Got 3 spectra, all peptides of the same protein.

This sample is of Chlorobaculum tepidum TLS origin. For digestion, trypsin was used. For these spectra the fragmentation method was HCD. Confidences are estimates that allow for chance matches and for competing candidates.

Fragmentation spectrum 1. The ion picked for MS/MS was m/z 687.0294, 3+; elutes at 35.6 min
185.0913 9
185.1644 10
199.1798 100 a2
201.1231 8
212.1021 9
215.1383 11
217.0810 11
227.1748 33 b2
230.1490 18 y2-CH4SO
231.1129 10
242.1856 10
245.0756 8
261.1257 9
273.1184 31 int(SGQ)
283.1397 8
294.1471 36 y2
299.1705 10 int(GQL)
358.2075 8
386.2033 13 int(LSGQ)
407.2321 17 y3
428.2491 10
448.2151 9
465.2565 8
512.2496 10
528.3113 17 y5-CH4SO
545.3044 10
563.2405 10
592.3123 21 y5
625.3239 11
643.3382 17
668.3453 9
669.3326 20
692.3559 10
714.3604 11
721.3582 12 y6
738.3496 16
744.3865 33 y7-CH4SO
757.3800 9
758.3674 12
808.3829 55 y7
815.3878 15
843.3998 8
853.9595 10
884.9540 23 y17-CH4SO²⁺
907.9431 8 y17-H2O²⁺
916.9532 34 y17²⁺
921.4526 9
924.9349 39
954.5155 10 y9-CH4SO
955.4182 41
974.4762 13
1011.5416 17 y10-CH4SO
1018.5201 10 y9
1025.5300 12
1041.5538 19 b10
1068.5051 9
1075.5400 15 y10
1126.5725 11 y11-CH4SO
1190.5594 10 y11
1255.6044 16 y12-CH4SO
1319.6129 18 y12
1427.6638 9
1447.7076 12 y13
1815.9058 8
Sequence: LLSGQLKEDGPISEGQIM(+15.99)K (prob. 99%)

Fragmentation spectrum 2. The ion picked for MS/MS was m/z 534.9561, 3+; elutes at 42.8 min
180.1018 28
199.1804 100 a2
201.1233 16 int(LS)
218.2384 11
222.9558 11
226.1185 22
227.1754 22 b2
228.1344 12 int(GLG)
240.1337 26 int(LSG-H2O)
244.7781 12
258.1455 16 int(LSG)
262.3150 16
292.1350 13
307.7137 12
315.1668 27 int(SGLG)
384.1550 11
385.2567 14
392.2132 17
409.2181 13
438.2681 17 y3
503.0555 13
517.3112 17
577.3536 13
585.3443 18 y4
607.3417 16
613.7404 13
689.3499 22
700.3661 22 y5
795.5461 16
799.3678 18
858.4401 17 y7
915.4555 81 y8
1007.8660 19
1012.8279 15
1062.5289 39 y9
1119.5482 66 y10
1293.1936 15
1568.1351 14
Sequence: ILSGLGFGSADFYKK (prob. 99%)

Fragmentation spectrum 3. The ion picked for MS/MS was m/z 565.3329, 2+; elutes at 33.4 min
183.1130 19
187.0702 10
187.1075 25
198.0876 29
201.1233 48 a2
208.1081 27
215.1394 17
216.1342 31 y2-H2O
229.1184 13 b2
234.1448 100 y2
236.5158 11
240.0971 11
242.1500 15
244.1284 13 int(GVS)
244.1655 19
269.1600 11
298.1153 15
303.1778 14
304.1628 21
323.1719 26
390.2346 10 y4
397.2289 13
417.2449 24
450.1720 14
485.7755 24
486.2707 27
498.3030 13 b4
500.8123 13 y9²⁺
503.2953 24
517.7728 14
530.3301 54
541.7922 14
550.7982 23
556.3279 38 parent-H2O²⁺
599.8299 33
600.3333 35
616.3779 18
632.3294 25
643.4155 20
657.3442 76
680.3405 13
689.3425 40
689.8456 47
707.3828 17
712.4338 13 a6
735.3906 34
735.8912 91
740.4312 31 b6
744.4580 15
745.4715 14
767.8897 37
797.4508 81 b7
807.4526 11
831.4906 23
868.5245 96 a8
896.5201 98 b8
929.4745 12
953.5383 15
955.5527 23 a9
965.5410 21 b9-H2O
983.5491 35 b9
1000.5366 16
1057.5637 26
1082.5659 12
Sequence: EVLRLEGVSK (prob. 99%)

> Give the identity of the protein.
ABC transporter, ATP-binding protein (CT0375, Q8KFF2).

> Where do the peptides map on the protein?
LLSGQLKEDGPISEGQIMK (46-64), ILSGLGFGSADFYKK (153-167), EVLRLEGVSK (334-343).

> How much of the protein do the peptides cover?
The protein has 651 residues and they cover 44 of them (7%).